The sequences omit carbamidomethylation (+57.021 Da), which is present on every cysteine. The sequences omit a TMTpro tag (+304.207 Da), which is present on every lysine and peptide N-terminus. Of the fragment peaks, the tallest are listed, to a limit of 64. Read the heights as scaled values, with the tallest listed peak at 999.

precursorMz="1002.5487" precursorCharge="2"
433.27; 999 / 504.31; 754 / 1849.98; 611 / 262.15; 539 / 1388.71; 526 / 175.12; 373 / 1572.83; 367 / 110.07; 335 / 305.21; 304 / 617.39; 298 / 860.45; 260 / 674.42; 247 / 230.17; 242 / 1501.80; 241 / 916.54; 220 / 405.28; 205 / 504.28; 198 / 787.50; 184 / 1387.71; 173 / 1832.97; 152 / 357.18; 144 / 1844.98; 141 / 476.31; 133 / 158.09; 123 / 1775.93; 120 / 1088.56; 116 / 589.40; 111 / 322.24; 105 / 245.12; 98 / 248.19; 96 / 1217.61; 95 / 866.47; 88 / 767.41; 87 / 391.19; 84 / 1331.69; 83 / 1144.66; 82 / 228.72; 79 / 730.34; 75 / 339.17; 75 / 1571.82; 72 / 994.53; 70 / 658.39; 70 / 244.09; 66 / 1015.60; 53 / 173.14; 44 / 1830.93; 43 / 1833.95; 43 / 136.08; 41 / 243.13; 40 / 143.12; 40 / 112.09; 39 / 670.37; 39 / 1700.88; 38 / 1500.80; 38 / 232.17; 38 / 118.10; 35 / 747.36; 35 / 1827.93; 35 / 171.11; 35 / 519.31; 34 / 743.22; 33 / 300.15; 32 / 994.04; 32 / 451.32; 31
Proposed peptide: QAIGIEVELNEIESR
Certainty: high, 99%
Formula: C80[13C]7H147N21[15N]2O30
Monoisotopic mass: 2003.0860 Da
Error: -1.6 ppm
Species: Homo sapiens
Measured neutral mass: 2003.083 Da
Order taken from the database: V7-E8, N10-E11
Fragment annotation: 175.12 y1 +R, 262.15 y2 +S, 391.19 y3 +E, 504.28 y4 +I, 747.36 y6 +NE, 860.45 y7 +L, 1088.56 y9 +VE, 1217.61 y10 +E, 1387.71 y12 +GI, 1571.82 y14 +AI, 433.27 b1 +Q, 504.31 b2 +A, 617.39 b3 +I, 674.42 b4 +G, 787.50 b5 +I, 916.54 b6 +E, 1144.66 b8 +VE, 158.09 y1-NH3, 245.12 y2-NH3, 730.34 y6-NH3, 405.28 a1, 476.31 a2, 589.40 a3, 994.04 precursor-NH3^2+, 300.15 internal GIE, 339.17 internal ELN-H2O, 357.18 internal ELN, 112.09 imm R-NH3, 305.21 whole tag

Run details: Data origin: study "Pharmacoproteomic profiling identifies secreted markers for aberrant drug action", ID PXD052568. The analysed material came from Homo sapiens. Experimental condition: strain: HepaRG. Digestion protease: trypsin.